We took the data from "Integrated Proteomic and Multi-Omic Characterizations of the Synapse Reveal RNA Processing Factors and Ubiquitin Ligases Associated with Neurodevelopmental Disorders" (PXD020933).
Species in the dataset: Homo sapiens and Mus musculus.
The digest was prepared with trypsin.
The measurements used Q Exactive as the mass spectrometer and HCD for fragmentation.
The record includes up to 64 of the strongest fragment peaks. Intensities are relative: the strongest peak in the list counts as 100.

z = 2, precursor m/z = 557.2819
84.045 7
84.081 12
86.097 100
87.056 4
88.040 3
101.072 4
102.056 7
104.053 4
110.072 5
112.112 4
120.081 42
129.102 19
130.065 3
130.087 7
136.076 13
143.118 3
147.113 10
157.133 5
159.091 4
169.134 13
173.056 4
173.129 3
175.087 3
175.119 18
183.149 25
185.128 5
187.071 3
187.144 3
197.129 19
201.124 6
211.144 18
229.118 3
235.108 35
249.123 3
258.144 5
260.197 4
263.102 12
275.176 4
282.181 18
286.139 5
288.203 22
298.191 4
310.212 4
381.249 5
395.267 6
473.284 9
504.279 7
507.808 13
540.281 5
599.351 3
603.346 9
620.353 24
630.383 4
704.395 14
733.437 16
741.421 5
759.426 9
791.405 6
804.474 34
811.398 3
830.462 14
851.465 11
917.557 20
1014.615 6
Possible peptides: {"DFFTVTDLR": "99%"}
Chemical formula: C51H76N12O16
Bonds covered: 6 of 8
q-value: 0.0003
Measured neutral mass: 1112.549 Da
Explained peaks:
84.045 7 unassigned
84.081 12 unassigned
86.097 100 immonium L/I
87.056 4 unassigned
88.040 3 a1
101.072 4 unassigned
102.056 7 unassigned
104.053 4 unassigned
110.072 5 unassigned
112.112 4 unassigned
120.081 42 immonium F
129.102 19 unassigned
130.065 3 unassigned
130.087 7 unassigned
136.076 13 unassigned
143.118 3 unassigned
147.113 10 unassigned
157.133 5 unassigned
159.091 4 unassigned
169.134 13 unassigned
173.056 4 unassigned
173.129 3 unassigned
175.087 3 unassigned
175.119 18 y1
183.149 25 unassigned
185.128 5 unassigned
187.071 3 unassigned
187.144 3 unassigned
197.129 19 unassigned
201.124 6 unassigned
211.144 18 unassigned
229.118 3 unassigned
235.108 35 a2
249.123 3 unassigned
258.144 5 unassigned
260.197 4 unassigned
263.102 12 b2
275.176 4 unassigned
282.181 18 unassigned
286.139 5 unassigned
288.203 22 y2
298.191 4 unassigned
310.212 4 unassigned
381.249 5 unassigned
395.267 6 unassigned
473.284 9 unassigned
504.279 7 y4
507.808 13 unassigned
540.281 5 unassigned
599.351 3 unassigned
603.346 9 y5
620.353 24 unassigned
630.383 4 unassigned
704.395 14 y6
733.437 16 unassigned
741.421 5 unassigned
759.426 9 unassigned
791.405 6 unassigned
804.474 34 unassigned
811.398 3 unassigned
830.462 14 unassigned
851.465 11 y7
917.557 20 unassigned
1014.615 6 unassigned
Probable second peptide in the scan: VPLALFALNR/2 at m/z 557.34, with 197.129 b2, 310.212 b3, 381.249 b4, 473.284 y4, 620.353 y5, 733.437 y6, 804.474 y7, 917.557 y8, 1014.615 y9